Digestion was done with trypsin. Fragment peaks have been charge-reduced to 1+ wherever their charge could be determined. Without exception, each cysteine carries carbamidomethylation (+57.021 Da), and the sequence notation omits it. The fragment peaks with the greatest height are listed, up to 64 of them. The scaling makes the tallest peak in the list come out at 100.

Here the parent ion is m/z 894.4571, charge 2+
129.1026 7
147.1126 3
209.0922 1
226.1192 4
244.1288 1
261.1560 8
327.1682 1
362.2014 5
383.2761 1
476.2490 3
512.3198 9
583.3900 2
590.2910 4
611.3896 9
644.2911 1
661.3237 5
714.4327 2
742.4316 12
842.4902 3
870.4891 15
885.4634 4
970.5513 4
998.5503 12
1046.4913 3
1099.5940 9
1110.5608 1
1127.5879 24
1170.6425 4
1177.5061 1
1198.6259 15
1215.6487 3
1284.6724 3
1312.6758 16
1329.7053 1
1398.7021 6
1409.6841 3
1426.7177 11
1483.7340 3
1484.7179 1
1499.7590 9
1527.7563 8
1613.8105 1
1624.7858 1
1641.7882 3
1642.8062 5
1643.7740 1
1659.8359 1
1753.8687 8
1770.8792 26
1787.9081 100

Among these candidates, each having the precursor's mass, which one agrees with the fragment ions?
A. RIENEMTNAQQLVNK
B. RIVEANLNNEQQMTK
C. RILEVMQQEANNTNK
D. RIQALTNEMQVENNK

C

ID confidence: secure
Peak assignments: 129.1026 y1-H2O | 147.1126 y1 | 244.1288 y2-NH3 | 261.1560 y2 | 362.2014 y3 | 383.2761 b3 | 476.2490 y4 | 512.3198 b4 | 583.3900 a5 | 590.2910 y5 | 611.3896 b5 | 644.2911 y6-NH3 | 661.3237 y6 | 714.4327 a6 | 742.4316 b6 | 842.4902 a7 | 870.4891 b7 | 885.4634 parent-H2O²⁺ | 970.5513 a8 | 998.5503 b8 | 1046.4913 y9 | 1099.5940 a9 | 1110.5608 b9-NH3 | 1127.5879 b9 | 1177.5061 y10 | 1198.6259 b10 | 1284.6724 a11 | 1312.6758 b11 | 1409.6841 b12-NH3 | 1426.7177 b12 | 1499.7590 a13 | 1527.7563 b13 | 1613.8105 y14-H2O | 1624.7858 b14-NH3 | 1641.7882 b14 | 1787.9081 parent